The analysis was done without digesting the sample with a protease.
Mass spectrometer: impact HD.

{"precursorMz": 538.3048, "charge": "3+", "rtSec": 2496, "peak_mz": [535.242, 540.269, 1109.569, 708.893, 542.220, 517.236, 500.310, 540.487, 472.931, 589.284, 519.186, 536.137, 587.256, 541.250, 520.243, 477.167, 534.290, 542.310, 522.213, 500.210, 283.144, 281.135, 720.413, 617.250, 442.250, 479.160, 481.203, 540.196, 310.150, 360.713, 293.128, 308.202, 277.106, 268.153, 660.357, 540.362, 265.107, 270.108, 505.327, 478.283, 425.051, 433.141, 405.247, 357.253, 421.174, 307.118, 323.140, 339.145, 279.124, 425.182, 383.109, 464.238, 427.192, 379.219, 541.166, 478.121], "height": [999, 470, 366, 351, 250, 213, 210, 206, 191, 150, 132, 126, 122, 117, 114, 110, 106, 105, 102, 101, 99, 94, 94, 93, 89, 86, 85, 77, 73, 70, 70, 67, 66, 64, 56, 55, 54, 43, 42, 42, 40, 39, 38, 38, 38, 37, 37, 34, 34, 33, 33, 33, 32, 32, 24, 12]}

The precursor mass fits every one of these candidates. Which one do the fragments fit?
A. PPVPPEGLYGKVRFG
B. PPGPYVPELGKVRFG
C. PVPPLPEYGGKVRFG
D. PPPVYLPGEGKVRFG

C, PVPPLPEYGGKVRFG. Number of matched b and y ions: 3 for A, 2 for B, 8 for C and 2 for D.

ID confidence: high, 99%
Explained peaks:
379.219,y3
478.283,y4
720.413,y7
360.713,y7 2+
442.250,y8 2+
1109.569,y10
660.357,y12 2+
708.893,y13 2+
472.931,y13 3+